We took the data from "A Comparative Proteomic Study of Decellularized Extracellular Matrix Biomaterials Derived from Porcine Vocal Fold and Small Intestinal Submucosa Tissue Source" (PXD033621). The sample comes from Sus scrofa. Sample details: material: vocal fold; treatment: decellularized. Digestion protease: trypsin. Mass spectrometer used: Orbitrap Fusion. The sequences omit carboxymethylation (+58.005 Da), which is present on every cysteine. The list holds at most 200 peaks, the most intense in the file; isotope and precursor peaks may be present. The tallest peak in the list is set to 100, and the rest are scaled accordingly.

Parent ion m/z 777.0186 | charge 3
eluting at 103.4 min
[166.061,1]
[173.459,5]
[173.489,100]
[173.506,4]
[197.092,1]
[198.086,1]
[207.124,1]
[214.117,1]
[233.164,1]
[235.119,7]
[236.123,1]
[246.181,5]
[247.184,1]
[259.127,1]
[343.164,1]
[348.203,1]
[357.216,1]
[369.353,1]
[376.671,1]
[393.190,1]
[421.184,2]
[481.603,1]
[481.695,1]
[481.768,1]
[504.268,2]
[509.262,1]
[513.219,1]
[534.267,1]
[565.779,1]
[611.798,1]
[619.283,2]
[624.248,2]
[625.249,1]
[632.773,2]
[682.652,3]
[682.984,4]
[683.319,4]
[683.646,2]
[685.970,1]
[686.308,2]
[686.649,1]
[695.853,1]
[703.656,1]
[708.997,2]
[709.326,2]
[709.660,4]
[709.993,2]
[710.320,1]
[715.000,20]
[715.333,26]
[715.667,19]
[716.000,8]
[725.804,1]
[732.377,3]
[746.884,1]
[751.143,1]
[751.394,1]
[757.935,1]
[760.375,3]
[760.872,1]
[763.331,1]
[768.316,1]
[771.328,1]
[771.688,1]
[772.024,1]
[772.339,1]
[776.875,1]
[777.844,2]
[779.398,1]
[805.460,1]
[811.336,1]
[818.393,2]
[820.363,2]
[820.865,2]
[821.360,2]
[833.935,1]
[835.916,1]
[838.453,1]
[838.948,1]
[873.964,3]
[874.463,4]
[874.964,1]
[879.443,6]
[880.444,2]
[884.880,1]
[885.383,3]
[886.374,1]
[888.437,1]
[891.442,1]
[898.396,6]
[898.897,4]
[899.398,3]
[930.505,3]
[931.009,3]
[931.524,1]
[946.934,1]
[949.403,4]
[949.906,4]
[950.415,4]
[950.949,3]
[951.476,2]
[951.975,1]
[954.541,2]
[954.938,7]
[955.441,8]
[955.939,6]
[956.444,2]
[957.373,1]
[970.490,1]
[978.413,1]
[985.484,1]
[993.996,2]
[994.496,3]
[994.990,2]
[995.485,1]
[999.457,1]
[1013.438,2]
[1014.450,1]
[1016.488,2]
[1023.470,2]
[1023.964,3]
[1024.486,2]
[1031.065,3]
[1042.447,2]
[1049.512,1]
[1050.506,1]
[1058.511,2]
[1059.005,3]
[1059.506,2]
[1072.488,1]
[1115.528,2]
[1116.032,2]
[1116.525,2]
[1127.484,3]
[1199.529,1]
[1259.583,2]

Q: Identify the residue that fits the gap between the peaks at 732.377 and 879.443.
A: Between the peaks lies a gap of 147.066, matching phenylalanine (F), for which the residue mass is 147.068.

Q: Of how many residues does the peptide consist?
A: Residues: 19.

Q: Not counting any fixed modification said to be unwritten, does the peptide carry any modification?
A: None.

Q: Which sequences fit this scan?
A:
1. ADPHLCDFLENHFLDEEVK | 99%

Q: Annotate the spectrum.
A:
| m/z | ion |
|---|---|
| 246.181 | y2 |
| 247.184 | y2 isotope |
| 357.216 | y3-H2O |
| 393.190 | a4 |
| 421.184 | b4 |
| 504.268 | y4 |
| 534.267 | b5 |
| 565.779 | y9++ |
| 619.283 | y5 |
| 682.652 | y16+++ |
| 682.984 | y16+++ isotope |
| 683.319 | y16+++ 2nd isotope |
| 715.000 | y17+++ |
| 715.333 | y17+++ isotope |
| 715.667 | y17+++ 2nd isotope |
| 716.000 | y17+++ 3rd isotope |
| 725.804 | b12++ |
| 732.377 | y6 |
| 760.375 | y12++ |
| 760.872 | y12++ isotope |
| 879.443 | y7 |
| 880.444 | y7 isotope |
| 898.396 | y14++ |
| 898.897 | y14++ isotope |
| 899.398 | y14++ 2nd isotope |
| 954.938 | y15++ |
| 955.441 | y15++ isotope |
| 955.939 | y15++ 2nd isotope |
| 956.444 | y15++ 3rd isotope |
| 957.373 | b8 |
| 1016.488 | y8 |
| 1023.470 | y16++ |
| 1023.964 | y16++ isotope |
| 1042.447 | b17++ |
| 1259.583 | y10 |